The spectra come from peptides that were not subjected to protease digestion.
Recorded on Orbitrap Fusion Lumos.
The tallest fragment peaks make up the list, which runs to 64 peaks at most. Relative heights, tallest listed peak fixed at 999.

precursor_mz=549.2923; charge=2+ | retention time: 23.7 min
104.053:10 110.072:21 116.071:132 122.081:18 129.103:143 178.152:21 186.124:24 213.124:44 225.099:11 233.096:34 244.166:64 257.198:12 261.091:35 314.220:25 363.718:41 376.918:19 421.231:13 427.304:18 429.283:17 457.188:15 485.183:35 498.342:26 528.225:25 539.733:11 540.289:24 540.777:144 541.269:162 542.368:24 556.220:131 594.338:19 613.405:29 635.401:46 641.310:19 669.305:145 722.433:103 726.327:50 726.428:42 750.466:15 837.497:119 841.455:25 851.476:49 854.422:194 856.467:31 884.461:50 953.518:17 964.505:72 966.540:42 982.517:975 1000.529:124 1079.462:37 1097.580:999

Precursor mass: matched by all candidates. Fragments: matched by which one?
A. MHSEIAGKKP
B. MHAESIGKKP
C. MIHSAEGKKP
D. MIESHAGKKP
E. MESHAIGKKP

Candidate E. Totals of matched b and y ions: 10 for A, 10 for B, 8 for C, 8 for D and 15 for E.

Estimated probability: 99%
Labelled peaks: 116.071 y1 +P, 244.166 y2 +K, 429.283 y4 +GK, 542.368 y5 +I, 613.405 y6 +A, 750.466 y7 +H, 837.497 y8 +S, 966.540 y9 +E, 261.091 b2 +ME, 485.183 b4 +SH, 556.220 b5 +A, 669.305 b6 +I, 726.327 b7 +G, 854.422 b8 +K, 982.517 b9 +K, 964.505 b9-18, 233.096 a2, 457.188 a4, 528.225 a5, 641.310 a6, 540.289 prec-18(2+), 540.777 prec-17(2+), 1097.580 prec, 186.124 int. GK, 225.099 int. SH, 257.198 int. KK, 314.220 int. GKK, 427.304 int. IGKK, 104.053 M immonium, 110.072 H immonium